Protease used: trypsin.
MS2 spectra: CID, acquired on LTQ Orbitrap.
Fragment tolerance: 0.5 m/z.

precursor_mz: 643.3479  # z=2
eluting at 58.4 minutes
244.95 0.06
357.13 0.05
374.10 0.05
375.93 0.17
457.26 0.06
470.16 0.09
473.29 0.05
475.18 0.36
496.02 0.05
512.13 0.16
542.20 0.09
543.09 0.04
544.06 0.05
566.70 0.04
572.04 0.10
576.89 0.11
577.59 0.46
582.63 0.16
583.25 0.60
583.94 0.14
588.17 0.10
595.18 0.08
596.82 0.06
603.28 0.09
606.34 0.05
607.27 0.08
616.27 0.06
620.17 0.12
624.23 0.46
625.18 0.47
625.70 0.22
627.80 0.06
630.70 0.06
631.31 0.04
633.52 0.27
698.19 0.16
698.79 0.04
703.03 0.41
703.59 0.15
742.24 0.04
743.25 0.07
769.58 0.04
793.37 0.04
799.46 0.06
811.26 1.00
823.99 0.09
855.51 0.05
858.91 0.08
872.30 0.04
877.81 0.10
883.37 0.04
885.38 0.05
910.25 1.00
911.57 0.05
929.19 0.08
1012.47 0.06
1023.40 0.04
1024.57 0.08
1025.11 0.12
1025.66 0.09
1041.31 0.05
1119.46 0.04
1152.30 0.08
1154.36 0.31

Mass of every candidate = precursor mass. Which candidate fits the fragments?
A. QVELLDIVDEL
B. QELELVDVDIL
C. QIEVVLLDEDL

It is A, QVELLDIVDEL. Series b and y, matched ions: 13 for A, 3 for B and 4 for C.

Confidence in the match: 98%
Fragment annotation: y3 375.93, y4 475.18, y5 588.17, y6 703.03, y8 929.19, b3 357.13, b4 470.16, b5 583.25, b6 698.19, b7 811.26, b8 910.25, b10 1154.36, b7-H2O 793.37